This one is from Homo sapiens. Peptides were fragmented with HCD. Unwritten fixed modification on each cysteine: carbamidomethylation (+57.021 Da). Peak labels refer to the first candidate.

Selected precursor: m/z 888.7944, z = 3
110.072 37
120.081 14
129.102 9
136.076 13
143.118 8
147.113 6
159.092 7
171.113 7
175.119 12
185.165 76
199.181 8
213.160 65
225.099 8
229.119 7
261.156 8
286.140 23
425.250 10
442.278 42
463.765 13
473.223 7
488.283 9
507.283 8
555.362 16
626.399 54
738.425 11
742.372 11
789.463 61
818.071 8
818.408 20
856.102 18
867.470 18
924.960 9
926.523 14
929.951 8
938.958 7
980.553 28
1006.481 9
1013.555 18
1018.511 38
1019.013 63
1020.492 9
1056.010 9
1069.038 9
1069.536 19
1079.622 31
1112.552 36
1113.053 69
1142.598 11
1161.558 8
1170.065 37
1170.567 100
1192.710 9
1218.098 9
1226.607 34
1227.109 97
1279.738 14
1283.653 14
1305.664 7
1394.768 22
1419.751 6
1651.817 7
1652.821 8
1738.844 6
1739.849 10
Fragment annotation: Imm-H (110.072); Imm-Y (136.076); int LG-28 (143.118); Imm-W (159.092); int LG (171.113); y1 (175.119); a2 (185.165); b2 (213.160); int SH (225.099); int ID (229.119); int STP (286.140); y4-17 (425.250); y4 (442.278); y8^2 (463.765); y9^2 (507.283); y5 (555.362); y6 (626.399); y7 (789.463); y20^3 (818.071); y20^3 iso1 (818.408); y8 (926.523); b15-17^2 (929.951); y9 (1013.555); y16^2 (1018.511); y16^2 iso1 (1019.013); y17^2 (1069.038); y17^2 iso1 (1069.536); y18^2 (1112.552); y18^2 iso1 (1113.053); y10 (1142.598); y19-17^2 (1161.558); y19^2 (1170.065); y19^2 iso1 (1170.567); y20-17^2 (1218.098); y20^2 (1226.607); y20^2 iso1 (1227.109); y11 (1305.664); b13 (1651.817); b13 iso1 (1652.821); b14 (1738.844); b14 iso1 (1739.849)
Sequence: VLIDSTPYRQWYESHYALPLGR (very strong, 99%)
Molecular formula: C124H182N32O34
Monoisotopic mass: 2663.3496 Da
Bonds covered: 14 of 21
From protein: Small ribosomal subunit protein eS8 (RPS8, P62241)
Position in protein: 102-123
Organism: Homo sapiens
Precursor neutral mass: 2663.361 Da